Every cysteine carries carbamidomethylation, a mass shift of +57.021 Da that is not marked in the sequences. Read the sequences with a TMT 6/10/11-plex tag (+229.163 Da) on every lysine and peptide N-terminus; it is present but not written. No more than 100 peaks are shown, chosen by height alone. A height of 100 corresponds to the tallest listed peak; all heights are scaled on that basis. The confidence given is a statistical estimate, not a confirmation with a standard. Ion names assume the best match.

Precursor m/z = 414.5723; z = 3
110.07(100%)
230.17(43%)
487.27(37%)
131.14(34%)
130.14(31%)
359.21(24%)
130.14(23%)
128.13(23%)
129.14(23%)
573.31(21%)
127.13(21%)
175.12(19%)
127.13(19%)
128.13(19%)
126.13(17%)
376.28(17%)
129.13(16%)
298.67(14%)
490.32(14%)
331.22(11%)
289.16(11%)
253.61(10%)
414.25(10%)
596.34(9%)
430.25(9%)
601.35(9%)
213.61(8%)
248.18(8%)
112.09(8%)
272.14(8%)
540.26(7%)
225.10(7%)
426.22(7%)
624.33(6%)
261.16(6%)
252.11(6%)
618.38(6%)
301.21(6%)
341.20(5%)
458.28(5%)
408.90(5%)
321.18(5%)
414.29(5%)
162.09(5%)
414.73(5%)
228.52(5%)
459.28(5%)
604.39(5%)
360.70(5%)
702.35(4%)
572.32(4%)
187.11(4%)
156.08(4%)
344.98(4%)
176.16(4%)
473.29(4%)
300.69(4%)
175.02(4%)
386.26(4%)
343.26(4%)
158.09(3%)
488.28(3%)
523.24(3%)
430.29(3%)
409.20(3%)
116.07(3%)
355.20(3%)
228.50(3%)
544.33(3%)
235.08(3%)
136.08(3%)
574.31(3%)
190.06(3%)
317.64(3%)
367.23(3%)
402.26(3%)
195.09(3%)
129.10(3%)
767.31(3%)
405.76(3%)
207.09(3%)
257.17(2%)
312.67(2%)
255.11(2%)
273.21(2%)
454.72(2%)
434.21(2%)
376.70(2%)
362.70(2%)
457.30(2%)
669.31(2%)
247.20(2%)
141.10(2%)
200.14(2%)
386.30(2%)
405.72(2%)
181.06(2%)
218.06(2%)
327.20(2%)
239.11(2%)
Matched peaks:
* 376.28 = y1 +K
* 490.32 = y2 +N
* 618.38 = y3 +Q
* 359.21 = b1 +E
* 430.25 = b2 +A
* 487.27 = b3 +G
* 624.33 = b4 +H
* 312.67 = b4^2+
* 376.70 = b5^2+ +Q
* 473.29 = y2-NH3
* 601.35 = y3-NH3
* 331.22 = a1
* 402.26 = a2
* 459.28 = a3
* 596.34 = a4
* 408.90 = prec-NH3^3+
* 110.07 = imm(H)
* 230.17 = tag ion
* 126.13 = reporter
* 127.13 = reporter
* 127.13 = reporter
* 128.13 = reporter
* 128.13 = reporter
* 129.13 = reporter
* 129.14 = reporter
* 130.14 = reporter
* 130.14 = reporter
* 131.14 = reporter
* 488.28 = b3 isotope
Best candidate: EAGHQNK
Assignment confidence: 99%
Elemental formula: C47[13C]8H90N14[15N]2O16 | Bonds covered: 6 of 6 | Precursor neutral mass: 1240.695 Da

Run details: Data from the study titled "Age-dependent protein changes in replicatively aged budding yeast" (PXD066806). Sampled organism(s): Saccharomyces cerevisiae. Conditions of this sample: strain: BY4743 (diploid); material: isolated nuclei. Proteins were cut into peptides with trypsin. Instrument: Q Exactive.